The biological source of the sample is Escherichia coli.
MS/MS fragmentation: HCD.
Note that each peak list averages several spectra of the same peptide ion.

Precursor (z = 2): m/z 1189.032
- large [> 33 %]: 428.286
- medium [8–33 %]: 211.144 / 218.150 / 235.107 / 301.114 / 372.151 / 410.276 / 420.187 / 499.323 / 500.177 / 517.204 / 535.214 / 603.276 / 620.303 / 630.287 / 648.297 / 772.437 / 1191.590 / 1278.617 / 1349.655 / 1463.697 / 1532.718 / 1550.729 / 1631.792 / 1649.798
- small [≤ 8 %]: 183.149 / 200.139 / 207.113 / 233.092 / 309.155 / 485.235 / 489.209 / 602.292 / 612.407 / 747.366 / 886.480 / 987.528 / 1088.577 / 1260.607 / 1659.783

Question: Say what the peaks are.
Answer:
428.286  y4
517.204  b5-H2O
499.323  y5
535.214  b5
1278.617  y12
1532.718  y15-H3PO4
218.150  y2
1631.792  y16-H3PO4
301.114  int. GQD
235.107  b2
372.151  int. AGQD
630.287  b6-H2O
1349.655  y13
211.144  int. PL
620.303  a6
648.297  b6
1191.590  y11
410.276  y4-H2O
420.187  b4
772.437  y7
1463.697  y14
200.139  y2-H2O
1088.577  y10
183.149  int. PL-CO
987.528  y9
886.480  y8
489.209  int. TNC[Carbamidomethyl]L
612.407  y6
207.113  a2
1260.607  y12-H2O
747.366  b7

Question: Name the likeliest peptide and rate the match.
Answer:
1. YAGQDIVS[Phospho]NASCTTNC[Carbamidomethyl]LAPLAK - 99%

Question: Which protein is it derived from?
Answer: Glyceraldehyde-3-phosphate dehydrogenase A (gapA, P0A9B2), residues 139 to 160.